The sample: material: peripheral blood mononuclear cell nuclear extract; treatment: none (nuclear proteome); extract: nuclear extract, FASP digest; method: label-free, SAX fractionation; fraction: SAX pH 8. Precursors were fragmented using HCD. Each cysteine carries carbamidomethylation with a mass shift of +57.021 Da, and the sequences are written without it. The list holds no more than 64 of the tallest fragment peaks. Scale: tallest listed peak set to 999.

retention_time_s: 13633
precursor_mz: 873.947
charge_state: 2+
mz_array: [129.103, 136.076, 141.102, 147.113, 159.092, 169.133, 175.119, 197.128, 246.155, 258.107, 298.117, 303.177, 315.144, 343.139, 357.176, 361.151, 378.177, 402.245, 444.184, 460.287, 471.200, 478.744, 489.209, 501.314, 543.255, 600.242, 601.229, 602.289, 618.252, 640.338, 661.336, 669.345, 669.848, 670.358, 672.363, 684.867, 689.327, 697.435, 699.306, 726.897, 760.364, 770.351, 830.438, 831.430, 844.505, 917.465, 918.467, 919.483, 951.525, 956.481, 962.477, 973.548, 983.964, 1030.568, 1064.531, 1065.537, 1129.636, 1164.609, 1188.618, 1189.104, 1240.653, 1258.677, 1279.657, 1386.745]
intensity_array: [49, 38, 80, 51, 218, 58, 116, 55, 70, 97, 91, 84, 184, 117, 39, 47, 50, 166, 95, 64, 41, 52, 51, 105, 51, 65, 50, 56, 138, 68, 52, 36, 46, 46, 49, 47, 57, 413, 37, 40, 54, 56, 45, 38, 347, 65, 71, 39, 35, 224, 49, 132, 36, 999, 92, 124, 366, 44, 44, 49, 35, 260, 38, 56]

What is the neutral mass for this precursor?
Evaluating 2 × (m/z − 1.00728) gives 1745.879 Da.

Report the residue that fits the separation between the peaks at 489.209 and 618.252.
The difference is 129.043, which corresponds to glutamate (E), residue mass 129.043.

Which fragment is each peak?
* 175.119 = y_1 +R
* 303.177 = y_2 +Q
* 402.245 = y_3 +V
* 501.314 = y_4 +V
* 697.435 = y_6 +PV
* 844.505 = y_7 +F
* 973.548 = y_8 +E
* 1030.568 = y_9 +G
* 1129.636 = y_10 +V
* 1258.677 = y_11 +E
* 1386.745 = y_12 +Q
* 361.151 = b_3 +SSW
* 489.209 = b_4 +Q
* 618.252 = b_5 +E
* 684.867 = y_12-H2O++
* 343.139 = b_3-H2O
* 471.200 = b_4-H2O
* 600.242 = b_5-H2O
* 601.229 = b_5-NH3
* 699.306 = b_6-H2O
* 169.133 = internal-PV-CO
* 197.128 = internal-PV
* 258.107 = internal-QE
* 315.144 = internal-WQ
* 357.176 = internal-QEV
* 444.184 = internal-WQE
* 543.255 = internal-WQEV
* 159.092 = W immonium

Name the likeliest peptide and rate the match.
SSWQEVGEFPVVVQR [0.99]

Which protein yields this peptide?
Docking protein 3 (DOK3, Q7L591), residues 209 to 223.

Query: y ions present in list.
y1, y2, y3, y4, y6, y7, y8, y9, y10, y11 and y12.

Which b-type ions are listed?
b3, b4 and b5.